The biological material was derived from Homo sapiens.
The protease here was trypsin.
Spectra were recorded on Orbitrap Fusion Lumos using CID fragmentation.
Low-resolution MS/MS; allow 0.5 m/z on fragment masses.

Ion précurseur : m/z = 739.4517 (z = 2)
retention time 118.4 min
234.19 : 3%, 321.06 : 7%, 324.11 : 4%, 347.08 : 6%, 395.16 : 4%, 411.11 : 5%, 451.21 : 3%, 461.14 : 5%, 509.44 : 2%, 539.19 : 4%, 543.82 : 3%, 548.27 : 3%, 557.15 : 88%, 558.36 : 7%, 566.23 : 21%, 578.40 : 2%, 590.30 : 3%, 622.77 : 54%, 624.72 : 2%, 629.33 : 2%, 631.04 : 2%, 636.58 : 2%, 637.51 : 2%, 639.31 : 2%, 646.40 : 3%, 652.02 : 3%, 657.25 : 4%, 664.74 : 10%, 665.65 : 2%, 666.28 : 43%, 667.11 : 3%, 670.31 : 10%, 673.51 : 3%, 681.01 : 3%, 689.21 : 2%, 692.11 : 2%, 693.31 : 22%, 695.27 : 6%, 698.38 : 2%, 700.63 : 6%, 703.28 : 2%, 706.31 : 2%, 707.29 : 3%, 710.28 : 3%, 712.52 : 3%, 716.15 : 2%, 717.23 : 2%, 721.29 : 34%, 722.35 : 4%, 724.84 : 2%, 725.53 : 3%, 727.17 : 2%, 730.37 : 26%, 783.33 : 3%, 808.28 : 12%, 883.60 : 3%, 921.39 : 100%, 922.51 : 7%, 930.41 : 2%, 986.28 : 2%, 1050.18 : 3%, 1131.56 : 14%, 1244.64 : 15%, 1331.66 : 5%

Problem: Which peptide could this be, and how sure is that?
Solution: [+304.2071]-TAAFLLPILSQ [99%]

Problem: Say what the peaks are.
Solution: 347.08 -> y3 +LSQ | 557.15 -> y5 +PI | 670.31 -> y6 +L | 783.33 -> y7 +L | 930.41 -> y8 +F | 548.27 -> b3 +[+304.2071]-TAA | 695.27 -> b4 +F | 808.28 -> b5 +L | 921.39 -> b6 +L | 1131.56 -> b8 +PI | 1244.64 -> b9 +L | 1331.66 -> b10 +S | 539.19 -> y5-H2O | 730.37 -> parent-H2O(2+) | 922.51 -> b6 13C